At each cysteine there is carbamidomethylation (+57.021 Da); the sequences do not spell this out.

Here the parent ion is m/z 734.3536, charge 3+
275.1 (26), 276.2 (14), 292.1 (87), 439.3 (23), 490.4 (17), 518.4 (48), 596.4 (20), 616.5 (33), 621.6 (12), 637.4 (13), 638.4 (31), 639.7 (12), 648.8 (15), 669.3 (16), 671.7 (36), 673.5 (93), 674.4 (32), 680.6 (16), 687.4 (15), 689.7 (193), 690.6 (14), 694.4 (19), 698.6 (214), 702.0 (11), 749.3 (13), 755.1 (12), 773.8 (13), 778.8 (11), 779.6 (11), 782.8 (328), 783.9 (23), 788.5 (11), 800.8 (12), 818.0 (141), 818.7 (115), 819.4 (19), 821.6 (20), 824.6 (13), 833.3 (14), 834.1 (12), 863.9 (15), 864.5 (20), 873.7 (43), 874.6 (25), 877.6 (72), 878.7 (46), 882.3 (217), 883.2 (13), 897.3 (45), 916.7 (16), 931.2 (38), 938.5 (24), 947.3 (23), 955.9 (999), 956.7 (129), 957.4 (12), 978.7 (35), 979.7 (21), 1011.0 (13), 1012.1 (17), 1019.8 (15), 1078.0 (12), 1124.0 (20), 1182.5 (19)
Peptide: YQFQAWGECDLNTALKTR
Confidence: near certain, 99%
PTMs: only the fixed ones; Chemical formula: C97H145N27O30S; Theoretical neutral mass: 2200.0371 Da; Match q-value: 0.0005; From protein: Pleiotrophin (PTN, P32760); Protein positions: 99-116; Species: Gallus gallus; Precursor neutral mass: 2200.039 Da
Annotation: b2-NH3 = 275.1 | b2 = 292.1 | b3 = 439.3 | b5 = 638.4 | y12²⁺ or y6 = 689.7 | y13²⁺ = 782.8 | y14²⁺ = 818.0 | y15²⁺ = 882.3 | y16²⁺ = 955.9

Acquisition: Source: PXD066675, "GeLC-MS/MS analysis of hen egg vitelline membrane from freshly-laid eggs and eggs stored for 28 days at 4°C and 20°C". Sample origin: Gallus gallus. The study asks how the proteome of the hen egg vitelline membrane changes during 28 days of egg storage at 4 °C and at 20 °C. Membranes from freshly laid eggs and from stored eggs were pooled (six pools of four eggs per condition) and analysed by label-free GeLC-MS/MS in technical triplicate. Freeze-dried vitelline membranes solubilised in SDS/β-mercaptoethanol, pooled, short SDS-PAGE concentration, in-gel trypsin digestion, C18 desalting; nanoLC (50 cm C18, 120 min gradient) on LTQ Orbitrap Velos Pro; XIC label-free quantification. Sample conditions: strain: Lohmann Tradition laying hens; material: egg vitelline membrane; time: 0 days (freshly laid); treatment: none (freshly laid). Peptides were produced with trypsin as the protease. The instrument was LTQ Orbitrap Velos. Low-resolution MS/MS; allow 0.5 m/z on fragment masses.